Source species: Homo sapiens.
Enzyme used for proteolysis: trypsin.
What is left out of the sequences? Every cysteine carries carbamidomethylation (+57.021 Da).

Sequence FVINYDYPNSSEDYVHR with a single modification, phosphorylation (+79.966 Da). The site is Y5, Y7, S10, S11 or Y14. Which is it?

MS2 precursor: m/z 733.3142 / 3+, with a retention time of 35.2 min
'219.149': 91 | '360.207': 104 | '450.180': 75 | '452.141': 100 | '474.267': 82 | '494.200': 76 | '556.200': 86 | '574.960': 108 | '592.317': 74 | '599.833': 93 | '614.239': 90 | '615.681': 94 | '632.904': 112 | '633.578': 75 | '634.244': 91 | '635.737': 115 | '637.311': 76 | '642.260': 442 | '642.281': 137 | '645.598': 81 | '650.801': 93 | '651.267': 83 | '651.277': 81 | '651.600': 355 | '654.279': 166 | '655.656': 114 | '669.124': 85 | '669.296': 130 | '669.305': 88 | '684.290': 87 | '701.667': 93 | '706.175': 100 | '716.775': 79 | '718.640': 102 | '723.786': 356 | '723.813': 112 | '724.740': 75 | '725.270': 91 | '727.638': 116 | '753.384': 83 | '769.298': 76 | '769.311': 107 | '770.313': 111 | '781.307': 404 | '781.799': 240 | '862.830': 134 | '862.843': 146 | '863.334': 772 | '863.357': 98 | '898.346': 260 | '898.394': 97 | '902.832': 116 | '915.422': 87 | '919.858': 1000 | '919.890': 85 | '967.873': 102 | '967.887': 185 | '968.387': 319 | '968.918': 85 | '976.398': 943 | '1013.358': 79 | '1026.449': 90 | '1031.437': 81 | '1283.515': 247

When tested against y4 at 654.279, y5 at 769.298 and y6 at 898.346, the placement at Y14 holds and the placement at S11 does not. y4 at 654.279, y5 at 769.298 and y6 at 898.346: consistent with Y14, not with S10. Y14 accounts for y10++ at 642.260, y6 at 898.346 and y10 at 1283.515, which Y7 cannot do. So it is Y14: FVINYDYPNSSEDY[Phospho]VHR.

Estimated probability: 99%
Peak labels:
a2 219.149
b4 474.267
y10++ 642.260
y15+++ 651.267
y4 654.279
y16+++ 684.290
y11++ 723.786
precursor-NH3+++ 727.638
y5 769.298
y12++ 781.307
y13++ 862.830
y6 898.346
b7-NH3 898.394
b7 915.422
y14++ 919.858
y15-NH3++ 967.887
y15-NH3++ 13C 968.387
y15++ 976.398
y10 1283.515